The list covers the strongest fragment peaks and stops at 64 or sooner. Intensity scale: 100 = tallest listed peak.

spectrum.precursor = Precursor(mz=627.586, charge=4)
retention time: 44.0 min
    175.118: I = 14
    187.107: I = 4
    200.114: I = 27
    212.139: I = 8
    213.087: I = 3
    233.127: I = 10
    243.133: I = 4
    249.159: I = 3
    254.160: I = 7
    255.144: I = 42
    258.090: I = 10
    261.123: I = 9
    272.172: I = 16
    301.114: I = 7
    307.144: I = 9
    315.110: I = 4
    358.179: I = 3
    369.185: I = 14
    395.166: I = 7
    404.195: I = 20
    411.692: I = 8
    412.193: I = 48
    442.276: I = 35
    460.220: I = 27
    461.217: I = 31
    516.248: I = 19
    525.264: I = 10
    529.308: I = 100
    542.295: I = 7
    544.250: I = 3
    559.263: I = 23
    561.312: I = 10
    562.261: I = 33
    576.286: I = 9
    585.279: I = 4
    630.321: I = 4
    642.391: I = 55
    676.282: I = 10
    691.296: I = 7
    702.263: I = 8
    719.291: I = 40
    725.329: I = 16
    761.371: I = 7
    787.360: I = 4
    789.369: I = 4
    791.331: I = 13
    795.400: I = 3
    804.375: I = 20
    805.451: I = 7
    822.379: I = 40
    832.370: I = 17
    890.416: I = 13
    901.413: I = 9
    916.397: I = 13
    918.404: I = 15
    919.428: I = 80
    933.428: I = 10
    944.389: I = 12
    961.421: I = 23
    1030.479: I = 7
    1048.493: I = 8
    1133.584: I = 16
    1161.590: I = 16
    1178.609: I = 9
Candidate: VSFARPSSESIKDANLYISGLPR
Confidence: secure, 99%
Other contenders: none
Calculated monoisotopic mass: 2506.3180 Da
Intensity explained: 34%
Cleavages seen: 11 of 22
Fragment matches:
175.12  y1
187.11  b2
254.16  y2-H2O
255.14  y2-NH3
272.17  y2
301.11  internal DAN
442.28  y4
516.25  b10-NH3²⁺
529.31  y5
561.31  b5
642.39  y6
795.40  b15²⁺
805.45  y7
1030.48  b10-H2O
1048.49  b10
1133.58  a11
1161.59  b11

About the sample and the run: This sample is of Xenopus laevis origin. Experimental condition: material: oocyte lysate, cross-linked, size-exclusion void-volume fractions; time: stage II oocyte. Proteolysis was carried out with trypsin. Run on Q Exactive.